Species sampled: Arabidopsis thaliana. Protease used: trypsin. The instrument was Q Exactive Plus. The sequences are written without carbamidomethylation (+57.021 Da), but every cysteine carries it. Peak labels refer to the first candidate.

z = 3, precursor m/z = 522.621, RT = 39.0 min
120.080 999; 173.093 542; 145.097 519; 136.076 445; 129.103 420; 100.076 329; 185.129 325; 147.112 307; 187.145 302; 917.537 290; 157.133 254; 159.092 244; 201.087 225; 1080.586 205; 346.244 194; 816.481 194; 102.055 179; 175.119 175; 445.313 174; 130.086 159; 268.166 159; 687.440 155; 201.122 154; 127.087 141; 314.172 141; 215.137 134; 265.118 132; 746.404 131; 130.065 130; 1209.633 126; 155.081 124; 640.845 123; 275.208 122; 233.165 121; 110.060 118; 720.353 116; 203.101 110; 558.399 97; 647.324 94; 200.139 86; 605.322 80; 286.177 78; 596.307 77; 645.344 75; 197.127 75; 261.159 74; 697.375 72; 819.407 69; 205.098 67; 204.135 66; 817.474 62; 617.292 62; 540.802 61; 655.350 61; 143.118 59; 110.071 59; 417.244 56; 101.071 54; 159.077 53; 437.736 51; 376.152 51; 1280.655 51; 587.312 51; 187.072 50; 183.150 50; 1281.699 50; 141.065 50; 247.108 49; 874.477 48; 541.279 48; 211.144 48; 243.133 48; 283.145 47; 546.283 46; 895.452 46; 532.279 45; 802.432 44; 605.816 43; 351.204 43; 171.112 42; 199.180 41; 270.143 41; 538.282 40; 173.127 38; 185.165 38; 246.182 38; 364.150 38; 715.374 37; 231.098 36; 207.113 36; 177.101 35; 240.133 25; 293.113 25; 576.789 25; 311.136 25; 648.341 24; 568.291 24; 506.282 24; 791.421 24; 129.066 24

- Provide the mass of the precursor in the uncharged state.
  First m/z − 1.00728, then × 3: 1564.841 Da.

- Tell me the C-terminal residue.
  Lysine (K)

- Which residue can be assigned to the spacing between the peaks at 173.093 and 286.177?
  Observed difference: 113.084. Matching residue: leucine or isoleucine (L/I). Residue mass: 113.084.

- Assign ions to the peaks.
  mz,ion
102.06,immonium E
129.10,y1-H2O
130.09,y1-NH3
136.08,immonium Y
145.10,a2
147.11,y1
155.08,b2-H2O
173.09,b2
268.17,b3-H2O
275.21,y2
286.18,b3
314.17,LAE internal
346.24,y3
364.15,AEY internal
445.31,y4
532.28,y9-NH3^2
540.80,y9^2
558.40,y5
596.31,y10-H2O^2
605.32,y10^2
640.85,y11^2
687.44,y6
697.38,y12^2
816.48,y7
917.54,y8
1080.59,y9
1209.63,y10
1280.66,y11

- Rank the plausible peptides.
  ATLAEYTEELVAKK
Probability correct: 0.99
Runners-up: none in contention

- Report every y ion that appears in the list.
  y1, y2, y3, y4, y5, y6, y7, y8, y9, y10, y11 and y12.

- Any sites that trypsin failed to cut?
  The enzyme failed to cut after K13, giving a count of 1.

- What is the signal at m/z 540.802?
  At m/z 540.802 the ion is y9^2, which denotes the last 9 residues (YTEELVAKK), charge 2+.

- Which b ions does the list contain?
  b2 and b3.